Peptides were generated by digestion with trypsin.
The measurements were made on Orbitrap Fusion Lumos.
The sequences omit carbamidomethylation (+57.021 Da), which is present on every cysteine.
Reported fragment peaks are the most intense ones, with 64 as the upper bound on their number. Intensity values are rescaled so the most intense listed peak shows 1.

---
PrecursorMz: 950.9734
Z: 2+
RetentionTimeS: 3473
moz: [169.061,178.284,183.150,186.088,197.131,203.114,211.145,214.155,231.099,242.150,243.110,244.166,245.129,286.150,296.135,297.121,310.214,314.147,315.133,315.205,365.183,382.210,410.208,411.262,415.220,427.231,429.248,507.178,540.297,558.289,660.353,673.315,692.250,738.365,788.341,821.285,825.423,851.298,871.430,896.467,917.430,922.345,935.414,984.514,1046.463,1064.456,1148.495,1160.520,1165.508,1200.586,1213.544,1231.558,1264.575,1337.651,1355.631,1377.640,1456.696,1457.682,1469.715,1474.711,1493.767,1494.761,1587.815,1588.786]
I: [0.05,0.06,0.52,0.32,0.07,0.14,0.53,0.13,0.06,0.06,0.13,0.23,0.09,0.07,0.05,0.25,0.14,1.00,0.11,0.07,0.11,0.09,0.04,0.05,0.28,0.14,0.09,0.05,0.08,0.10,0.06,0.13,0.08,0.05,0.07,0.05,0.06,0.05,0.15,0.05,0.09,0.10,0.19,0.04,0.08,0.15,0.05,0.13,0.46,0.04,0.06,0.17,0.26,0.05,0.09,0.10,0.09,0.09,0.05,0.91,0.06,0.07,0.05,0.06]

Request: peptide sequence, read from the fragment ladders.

For precursor m/z 950.9734 and charge 2+: neutral mass 1899.932 Da.

y-ion ladder, read starting at the C-terminus, from H2O plus a proton (19.018):
y2 244.166: +225.148 = perhaps K + P (order unknown)
y3 315.205: +71.039 = A
y4 429.248: +114.043 = N
y5 558.289: +129.041 = E
y6 673.315: +115.026 = D
y7 788.341: +115.026 = perhaps D
y8 935.414: +147.073 = F
y9 1064.456: +129.042 = E
y10 1165.508: +101.052 = T
y11 1264.575: +99.067 = V
y13 1474.711: +210.136 = perhaps L/I + P (order unknown)
y14 1587.815: +113.104 = L/I
Subtract the last y ion from the whole peptide (MH+): 313.12 = a gap of unknown composition

Here is the b series, read from the N-terminus and starting from a proton (1.007):
b2 186.088: +185.081 = perhaps A + N, or G + Q (order unknown)
b3 314.147: +128.059 = Q
b4 427.231: +113.084 = L/I

The steps fix [185.081 Da]QL[210.136 Da]VTEF[115.026 Da]DENA[225.148 Da], where a mass stands for residues that they leave open. L = Leu or Ile.

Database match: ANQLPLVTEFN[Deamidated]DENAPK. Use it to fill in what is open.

The gap of 185.081 is AN, calculated 185.080.
The gap of 210.136 is PL, calculated 210.137.
The gap of 115.026 is N[Deamidated], calculated 115.027.
The gap of 225.148 is PK, calculated 225.148.
Its calculated mass is 1899.921 Da, and the precursor gives 1899.932.

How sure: almost certain
Ion assignments:
b2-NH3: 169.061
internal-LP-CO: 183.150
b2: 186.088
internal-LP: 211.145
internal-QL-CO: 214.155
internal-TE: 231.099
internal-QL: 242.150
internal-NQ: 243.110
y2: 244.166
a3: 286.150
b3-H2O: 296.135
b3-NH3: 297.121
internal-PLV: 310.214
b3: 314.147
internal-ENA: 315.133
y3: 315.205
b4-NH3: 410.208
internal-PLVT: 411.262
b4: 427.231
y4: 429.248
y5: 558.289
y6: 673.315
y7: 788.341
y8: 935.414
y9: 1064.456
y10: 1165.508
y11: 1264.575
y13-H2O: 1456.696
y13-NH3: 1457.682
y13: 1474.711
y14: 1587.815